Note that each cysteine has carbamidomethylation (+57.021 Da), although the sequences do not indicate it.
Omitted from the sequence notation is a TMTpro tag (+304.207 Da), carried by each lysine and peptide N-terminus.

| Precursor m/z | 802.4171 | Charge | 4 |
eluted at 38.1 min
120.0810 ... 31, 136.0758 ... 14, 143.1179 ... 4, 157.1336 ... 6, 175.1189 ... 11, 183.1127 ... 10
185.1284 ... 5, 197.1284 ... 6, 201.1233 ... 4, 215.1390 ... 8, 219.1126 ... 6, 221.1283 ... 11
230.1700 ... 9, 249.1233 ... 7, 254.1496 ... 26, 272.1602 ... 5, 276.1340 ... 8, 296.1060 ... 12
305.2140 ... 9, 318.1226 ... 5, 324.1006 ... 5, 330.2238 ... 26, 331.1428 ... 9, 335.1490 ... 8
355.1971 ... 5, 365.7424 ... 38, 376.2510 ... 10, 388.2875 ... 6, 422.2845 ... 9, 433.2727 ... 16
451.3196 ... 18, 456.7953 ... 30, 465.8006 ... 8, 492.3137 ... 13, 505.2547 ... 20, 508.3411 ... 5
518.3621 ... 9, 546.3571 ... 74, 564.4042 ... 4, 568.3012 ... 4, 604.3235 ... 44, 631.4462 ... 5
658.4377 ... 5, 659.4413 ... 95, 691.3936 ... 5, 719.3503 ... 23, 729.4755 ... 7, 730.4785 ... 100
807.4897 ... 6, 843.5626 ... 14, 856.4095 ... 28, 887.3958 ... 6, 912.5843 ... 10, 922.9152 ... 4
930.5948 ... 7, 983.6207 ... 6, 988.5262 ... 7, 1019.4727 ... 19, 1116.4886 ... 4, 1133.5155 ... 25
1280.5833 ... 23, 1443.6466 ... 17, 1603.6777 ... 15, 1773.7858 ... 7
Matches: {"AGLLALSALTFAGLCYFNYHDVGICR": 0.99}
Formula: C140[13C]7H225N35[15N]2O39S2
Mass error: +0.5 ppm
Bond coverage: 20 of 25
Protein: Succinate dehydrogenase [ubiquinone] cytochrome b small subunit, mitochondrial (Sdhd, Q9CXV1)
Neutral mass: 3205.639 Da
Order not shown by the fragments: A8-F11, G13-L14, G23-I24
Ions assigned: 120.08 Imm-F, 136.08 Imm-Y, 157.13 internal LA-CO, 175.12 y(1), 183.11 internal LS-H2O, 185.13 internal LA, 197.13 internal LT-H2O, 201.12 internal LS, 215.14 internal LT, 219.11 internal FA, 221.13 internal TF-CO, 249.12 internal TF, 254.15 internal ALS-H2O, 272.16 internal ALS, 276.13 internal FAG, 296.11 internal CY-CO, 305.21 tag ion, 318.12 y(2)-NH3, 324.10 internal CY, 331.14 internal GLC, 335.15 y(2), 376.25 b(1), 433.27 b(2), 505.25 y(4), 518.36 a(3), 546.36 b(3), 604.32 y(5), 631.45 a(4), 659.44 b(4), 719.35 y(6), 730.48 b(5), 843.56 b(6), 856.41 y(7), 887.40 y(14)++, 912.58 b(7)-H2O, 922.92 y(15)++, 930.59 b(7), 983.62 b(8)-H2O, 1019.47 y(8), 1116.49 y(9)-NH3, 1133.52 y(9), 1280.58 y(10), 1443.65 y(11), 1603.68 y(12), 1773.79 y(14)

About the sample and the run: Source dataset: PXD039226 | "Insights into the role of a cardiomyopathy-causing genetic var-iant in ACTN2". The sample was taken from Mus musculus. The study asks how the cardiomyopathy-causing Actn2 p.Met228Thr missense variant affects the developing heart, using homozygous mouse embryos, which die before birth. Ventricles from wild-type and homozygous E15.5 embryos (6 per group) were compared by TMT-labelled quantitative proteomics, multiplexed in a single run. Sample conditions: strain: C57BL/6J; material: embryonic heart ventricle; time: embryonic day 15.5; multiplexed genotypes: wild type and homozygous Actn2 p.Met228Thr (6 each). Protease: trypsin. The instrument was Q Exactive HF.